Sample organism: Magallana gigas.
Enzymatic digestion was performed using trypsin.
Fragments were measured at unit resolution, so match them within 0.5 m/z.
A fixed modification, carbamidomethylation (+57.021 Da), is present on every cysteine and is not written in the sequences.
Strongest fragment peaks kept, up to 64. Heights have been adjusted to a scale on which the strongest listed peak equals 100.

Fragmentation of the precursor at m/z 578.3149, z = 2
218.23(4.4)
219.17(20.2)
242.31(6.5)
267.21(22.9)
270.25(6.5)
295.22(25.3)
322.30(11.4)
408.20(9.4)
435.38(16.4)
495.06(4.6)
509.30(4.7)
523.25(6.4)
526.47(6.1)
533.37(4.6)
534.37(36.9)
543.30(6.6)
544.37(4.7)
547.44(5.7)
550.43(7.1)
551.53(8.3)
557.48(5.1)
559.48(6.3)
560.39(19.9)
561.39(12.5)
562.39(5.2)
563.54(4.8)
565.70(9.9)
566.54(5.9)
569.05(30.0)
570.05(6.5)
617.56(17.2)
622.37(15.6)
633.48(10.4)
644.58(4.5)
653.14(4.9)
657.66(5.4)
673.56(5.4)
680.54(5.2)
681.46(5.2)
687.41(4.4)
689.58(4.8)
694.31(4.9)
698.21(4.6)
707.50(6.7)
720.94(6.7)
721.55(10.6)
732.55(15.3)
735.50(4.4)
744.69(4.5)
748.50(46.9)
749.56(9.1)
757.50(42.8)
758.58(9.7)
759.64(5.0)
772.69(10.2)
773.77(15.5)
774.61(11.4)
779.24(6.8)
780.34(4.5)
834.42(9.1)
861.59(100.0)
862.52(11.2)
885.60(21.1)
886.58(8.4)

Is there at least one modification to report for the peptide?
No, nothing to report.

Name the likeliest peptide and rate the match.
YMIDVVIFR - 99%

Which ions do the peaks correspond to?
{"a2": 267.21, "b2": 295.22, "y2": 322.30, "b3": 408.20, "y3": 435.38, "b4": 523.25, "y4": 534.37, "p-18^2": 569.05, "b5": 622.37, "y5": 633.48, "b6": 721.55, "y6": 748.50, "y6 isotope": 749.56, "b7": 834.42, "y7": 861.59, "y7 isotope": 862.52}

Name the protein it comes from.
Mitochondrial proton/calcium exchanger protein (A0A8W8IU57), residues 188 to 196; number of other genes with the same peptide: 2.

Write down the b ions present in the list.
b2, b3, b4, b5, b6 and b7.

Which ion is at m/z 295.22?
m/z 295.22 is labelled b2, which refers to the first 2 residues (YM), charge 1+.

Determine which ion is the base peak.
The ion y7 gives the peak at m/z 861.59; it corresponds to the last 7 residues (IDVVIFR), charge 1+.